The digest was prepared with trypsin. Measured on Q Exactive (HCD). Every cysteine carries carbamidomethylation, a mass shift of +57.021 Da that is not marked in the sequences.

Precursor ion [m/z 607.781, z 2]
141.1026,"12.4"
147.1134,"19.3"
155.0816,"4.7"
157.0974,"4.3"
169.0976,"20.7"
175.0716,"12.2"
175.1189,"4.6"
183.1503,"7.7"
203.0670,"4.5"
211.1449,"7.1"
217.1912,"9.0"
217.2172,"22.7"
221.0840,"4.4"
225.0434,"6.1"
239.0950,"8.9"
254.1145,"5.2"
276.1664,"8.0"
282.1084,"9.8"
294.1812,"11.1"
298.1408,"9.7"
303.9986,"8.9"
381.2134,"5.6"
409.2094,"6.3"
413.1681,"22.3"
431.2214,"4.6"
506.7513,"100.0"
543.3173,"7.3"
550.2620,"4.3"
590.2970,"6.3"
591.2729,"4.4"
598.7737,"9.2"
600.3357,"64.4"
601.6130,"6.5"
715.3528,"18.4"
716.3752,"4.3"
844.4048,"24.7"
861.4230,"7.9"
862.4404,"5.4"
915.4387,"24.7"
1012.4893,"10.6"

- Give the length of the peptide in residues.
  Peptide length = 11 residues.

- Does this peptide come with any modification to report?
  Negative.

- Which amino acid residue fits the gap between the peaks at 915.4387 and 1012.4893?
  The two peaks differ by 97.0506; this matches proline (P), residue mass 97.0528.

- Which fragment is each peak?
  - y(1), 147.1134
- y(5), 600.3357
- y(6), 715.3528
- y(7), 844.4048
- y(8), 915.4387
- y(9), 1012.4893
- y(9)++, 506.7513
- y(10)++, 550.2620
- b(2), 203.0670
- b(3)-H2O, 282.1084
- a(2), 175.0716
- precursor-H2O++, 598.7737
- int PA-CO, 141.1026
- int PA, 169.0976
- int PAE, 298.1408
- int PAED, 413.1681

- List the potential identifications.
  DSPAEDPENIK [99%]

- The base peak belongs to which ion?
  The signal at m/z 506.7513 is annotated y(9)++: the last 9 residues (PAEDPENIK), charge 2+.

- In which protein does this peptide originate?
  Eukaryotic translation initiation factor 4 gamma 3 (EIF4G3, A0A3Q1M1I5), residues 1051 to 1061.